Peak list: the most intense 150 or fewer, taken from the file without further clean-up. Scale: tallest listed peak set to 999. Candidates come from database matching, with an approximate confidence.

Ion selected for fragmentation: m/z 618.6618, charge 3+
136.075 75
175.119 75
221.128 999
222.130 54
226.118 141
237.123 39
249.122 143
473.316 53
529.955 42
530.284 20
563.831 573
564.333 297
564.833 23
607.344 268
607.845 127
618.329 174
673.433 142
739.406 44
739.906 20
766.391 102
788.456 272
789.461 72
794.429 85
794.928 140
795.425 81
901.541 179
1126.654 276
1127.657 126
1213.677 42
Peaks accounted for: imm(Y) at 136.075, y1 at 175.119, a2 at 221.128, a2 isotope at 222.130, PQ internal at 226.118, b2 at 249.122, y4 at 473.316, y10++ at 563.831, y10++ isotope at 564.333, y10++ 2nd isotope at 564.833, y11++ at 607.344, y11++ isotope at 607.845, y6 at 673.433, y13++ at 739.406, y13++ isotope at 739.906, y7 at 788.456, y7 isotope at 789.461, y14-H2O++ at 794.429, y14-NH3++ at 794.928, y14-NH3++ isotope at 795.425, y8 at 901.541, y10 at 1126.654, y10 isotope at 1127.657, y11 at 1213.677
Interpretation: TFQTYSPQIDSLAVKR
Posterior probability: 99%
Formula: C83H132N22O26 | Explained intensity: 92% | Bond coverage: 9 of 15 | Protein: Large ribosomal subunit protein bL19 (rplS, Q88MV3) | Observed mass: 1852.964 Da | Order not fixed by the main ion series: T1-F2, T4-Y5, P7-Q8, S11-L12, A13-K15

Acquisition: In terms of species, the sample is from Pseudomonas putida KT2440. Experimental condition: strain: PaW85 (KT2440 isogenic); material: whole cells; genotype: rluA deletion; medium: M9 glucose + casamino acids; time: mid-log phase. Digestion enzyme: trypsin. Measured on LTQ Orbitrap XL.